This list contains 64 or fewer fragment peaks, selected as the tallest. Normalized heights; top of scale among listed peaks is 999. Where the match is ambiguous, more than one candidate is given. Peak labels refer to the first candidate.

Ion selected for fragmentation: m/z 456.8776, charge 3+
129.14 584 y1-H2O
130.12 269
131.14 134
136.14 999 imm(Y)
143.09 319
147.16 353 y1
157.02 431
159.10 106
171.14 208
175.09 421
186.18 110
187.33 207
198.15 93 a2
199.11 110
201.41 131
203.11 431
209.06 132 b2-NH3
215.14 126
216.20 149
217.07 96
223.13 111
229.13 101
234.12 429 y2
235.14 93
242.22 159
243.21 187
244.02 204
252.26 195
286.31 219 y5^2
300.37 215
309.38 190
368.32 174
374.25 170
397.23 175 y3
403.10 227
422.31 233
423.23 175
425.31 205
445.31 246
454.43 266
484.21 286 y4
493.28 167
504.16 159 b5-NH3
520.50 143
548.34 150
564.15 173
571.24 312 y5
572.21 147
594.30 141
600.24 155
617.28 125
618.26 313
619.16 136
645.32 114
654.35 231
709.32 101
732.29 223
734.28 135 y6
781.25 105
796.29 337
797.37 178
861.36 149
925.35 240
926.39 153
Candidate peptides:
1. QPGHTNYSSYSK 99%
Modified residues: none
Chemical formula: C59H85N17O21
Error: +0.3 ppm
Explained intensity: 28%
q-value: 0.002
From protein: Retinoic acid-induced protein 1 (RAI1, Q7Z5J4)
Protein positions: 1525-1536
Neutral mass: 1367.611 Da
Residues the ladder does not order: Q1-N6

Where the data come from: Sampled organism(s): Homo sapiens. Conditions of this sample: treatment: Myc-Trap pull-down (bait ONECUT2-myc); extract: Myc-Trap immunoprecipitate, in-gel tryptic digest. Digestion protease: trypsin. Acquired on Orbitrap Fusion Lumos. Fragment masses are of low resolution, good to about 0.5 m/z.